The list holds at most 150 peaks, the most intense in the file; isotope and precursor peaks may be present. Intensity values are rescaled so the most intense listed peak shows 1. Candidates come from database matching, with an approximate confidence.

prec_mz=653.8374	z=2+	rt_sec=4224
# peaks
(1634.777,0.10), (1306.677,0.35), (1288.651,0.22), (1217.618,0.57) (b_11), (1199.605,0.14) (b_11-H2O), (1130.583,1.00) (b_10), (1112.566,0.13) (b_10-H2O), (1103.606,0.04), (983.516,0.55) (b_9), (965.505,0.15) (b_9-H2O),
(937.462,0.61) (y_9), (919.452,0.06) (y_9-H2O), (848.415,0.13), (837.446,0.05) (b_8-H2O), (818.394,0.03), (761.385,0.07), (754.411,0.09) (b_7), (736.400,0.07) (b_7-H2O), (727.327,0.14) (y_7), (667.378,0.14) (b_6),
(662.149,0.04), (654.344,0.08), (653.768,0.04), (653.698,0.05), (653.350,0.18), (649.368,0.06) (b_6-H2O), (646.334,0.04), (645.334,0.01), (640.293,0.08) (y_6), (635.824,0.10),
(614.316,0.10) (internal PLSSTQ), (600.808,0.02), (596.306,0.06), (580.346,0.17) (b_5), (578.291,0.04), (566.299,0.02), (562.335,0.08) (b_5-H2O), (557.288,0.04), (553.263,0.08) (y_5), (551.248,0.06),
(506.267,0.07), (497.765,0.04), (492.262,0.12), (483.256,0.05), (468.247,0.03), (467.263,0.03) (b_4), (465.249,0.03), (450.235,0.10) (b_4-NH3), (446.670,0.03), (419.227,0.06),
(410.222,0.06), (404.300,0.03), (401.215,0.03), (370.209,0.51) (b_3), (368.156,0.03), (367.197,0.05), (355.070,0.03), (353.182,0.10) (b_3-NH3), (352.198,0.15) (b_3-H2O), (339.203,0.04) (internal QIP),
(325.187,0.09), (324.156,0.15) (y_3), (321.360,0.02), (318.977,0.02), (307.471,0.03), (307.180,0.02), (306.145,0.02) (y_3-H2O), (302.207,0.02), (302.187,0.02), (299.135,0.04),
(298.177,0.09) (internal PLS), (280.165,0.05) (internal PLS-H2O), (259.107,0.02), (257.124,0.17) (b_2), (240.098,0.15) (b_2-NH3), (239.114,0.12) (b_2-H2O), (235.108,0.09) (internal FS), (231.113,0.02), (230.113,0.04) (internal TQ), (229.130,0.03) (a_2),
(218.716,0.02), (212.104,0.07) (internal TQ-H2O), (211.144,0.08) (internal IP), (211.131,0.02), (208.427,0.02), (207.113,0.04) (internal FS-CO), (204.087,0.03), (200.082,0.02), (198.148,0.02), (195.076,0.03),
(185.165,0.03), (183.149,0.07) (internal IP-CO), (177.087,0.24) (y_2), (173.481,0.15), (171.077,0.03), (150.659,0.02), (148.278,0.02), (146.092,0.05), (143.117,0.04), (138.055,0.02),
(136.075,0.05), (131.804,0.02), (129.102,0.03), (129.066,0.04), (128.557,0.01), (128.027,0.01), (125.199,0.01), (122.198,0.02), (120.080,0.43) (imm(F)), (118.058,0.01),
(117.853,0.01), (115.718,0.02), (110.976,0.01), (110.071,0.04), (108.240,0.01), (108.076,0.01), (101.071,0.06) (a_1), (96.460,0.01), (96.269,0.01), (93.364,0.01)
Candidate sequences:
* QQIPLSSTQFSA: very high
Precursor mass error: +2.9 ppm; Matched intensity: 67%; Bonds covered: 9 of 11; From protein: TSC22 domain family protein 1 (TSC22D1, Q15714); Residues: 888-899; Neutral mass: 1305.660 Da

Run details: Source species: Homo sapiens. Recorded for this sample: run type: fraction series; strain: SK-N-MC expressing HLA-A*02:01; material: cells; health: Ewing sarcoma; treatment: untreated; extract: HLA class I peptides (bb7.2 immunoprecipitation); fraction: 8. Protease: none. Source instrument: Orbitrap Fusion.